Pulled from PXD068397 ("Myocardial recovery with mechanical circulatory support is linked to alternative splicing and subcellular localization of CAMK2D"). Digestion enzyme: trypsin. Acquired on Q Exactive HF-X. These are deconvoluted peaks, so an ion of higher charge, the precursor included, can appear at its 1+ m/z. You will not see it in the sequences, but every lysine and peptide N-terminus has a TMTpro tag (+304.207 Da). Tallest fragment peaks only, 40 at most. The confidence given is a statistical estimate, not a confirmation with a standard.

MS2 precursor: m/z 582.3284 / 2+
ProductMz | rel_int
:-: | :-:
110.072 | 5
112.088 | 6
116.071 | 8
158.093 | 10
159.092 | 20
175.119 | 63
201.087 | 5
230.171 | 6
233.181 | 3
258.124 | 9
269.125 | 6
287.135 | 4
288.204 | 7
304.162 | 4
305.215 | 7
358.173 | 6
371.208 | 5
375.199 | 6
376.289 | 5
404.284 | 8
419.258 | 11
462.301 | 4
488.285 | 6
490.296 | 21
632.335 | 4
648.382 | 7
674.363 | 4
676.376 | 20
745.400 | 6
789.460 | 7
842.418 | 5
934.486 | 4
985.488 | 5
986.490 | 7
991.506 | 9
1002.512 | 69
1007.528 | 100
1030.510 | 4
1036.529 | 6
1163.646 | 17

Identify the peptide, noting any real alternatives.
{"NAWLAER": "firm, 99%"}

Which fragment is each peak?
175.119: y1+ | 490.296: b2+ | 159.092: imm. W | 676.376: b3+ | 1163.646: parent+ | 419.258: b1+ | 158.093: y1-NH3+ | 648.382: a3+ | 305.215: cleaved tag | 789.460: b4+ | 358.173: y3-NH3+ | 745.400: y6+ | 375.199: y3+ | 112.088: imm. R-NH3 | 488.285: y4+ | 371.208: int AWL | 674.363: y5+ | 304.162: y2+ | 287.135: y2-NH3+ | 462.301: a2+

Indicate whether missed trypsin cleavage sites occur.
The peptide contains none.

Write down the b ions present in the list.
b1, b2, b3 and b4.

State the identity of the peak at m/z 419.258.
mz=419.258; ion=b1+; description=the first residue (N), charge 1+